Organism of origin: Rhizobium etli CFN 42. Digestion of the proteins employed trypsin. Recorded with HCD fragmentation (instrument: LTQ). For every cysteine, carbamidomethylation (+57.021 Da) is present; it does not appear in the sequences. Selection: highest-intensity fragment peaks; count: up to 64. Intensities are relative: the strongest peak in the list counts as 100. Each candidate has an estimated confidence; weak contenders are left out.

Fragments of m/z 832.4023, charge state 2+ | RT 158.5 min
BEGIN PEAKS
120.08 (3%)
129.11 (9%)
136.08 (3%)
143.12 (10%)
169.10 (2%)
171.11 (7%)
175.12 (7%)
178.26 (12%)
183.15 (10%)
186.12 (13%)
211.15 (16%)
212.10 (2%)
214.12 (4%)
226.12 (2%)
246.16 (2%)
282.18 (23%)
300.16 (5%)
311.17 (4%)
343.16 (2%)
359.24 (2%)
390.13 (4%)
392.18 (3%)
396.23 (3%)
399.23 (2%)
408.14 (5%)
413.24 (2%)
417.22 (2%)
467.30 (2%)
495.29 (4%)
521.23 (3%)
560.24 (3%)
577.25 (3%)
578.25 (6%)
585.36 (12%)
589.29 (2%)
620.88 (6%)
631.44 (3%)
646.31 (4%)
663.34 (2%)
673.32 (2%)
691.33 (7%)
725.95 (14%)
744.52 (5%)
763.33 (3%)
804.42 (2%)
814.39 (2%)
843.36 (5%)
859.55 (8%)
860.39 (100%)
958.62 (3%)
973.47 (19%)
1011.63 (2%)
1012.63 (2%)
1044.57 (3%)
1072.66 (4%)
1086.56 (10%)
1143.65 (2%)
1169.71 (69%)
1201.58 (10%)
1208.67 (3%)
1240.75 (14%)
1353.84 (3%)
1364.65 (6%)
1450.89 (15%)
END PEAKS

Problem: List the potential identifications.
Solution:
  GIEYDLLPWCQNR (confident, 99%)

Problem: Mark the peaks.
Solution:
imm Y	136.08
a2	143.12
b2	171.11
y1	175.12
int LP-CO	183.15
int LP	211.15
b3	300.16
int EYD-H2O	390.13
int YDL	392.18
int EYD	408.14
y3	417.22
int IEYD	521.23
b5-H2O	560.24
y4	577.25
b5	578.25
a6	663.34
b6-H2O	673.32
b6	691.33
y5	763.33
b7	804.42
y6-NH3	843.36
y6	860.39
y7	973.47
y8	1086.56
y9	1201.58
y10	1364.65

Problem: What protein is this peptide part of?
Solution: Oxidoreductase protein (RHE_CH02788, Q2K6H9), residues 151 to 163.

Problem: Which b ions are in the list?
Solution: b2, b3, b5, b6 and b7.

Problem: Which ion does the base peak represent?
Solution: You are looking at y6 at m/z 860.39, which corresponds to the last 6 residues (PWCQNR), charge 1+.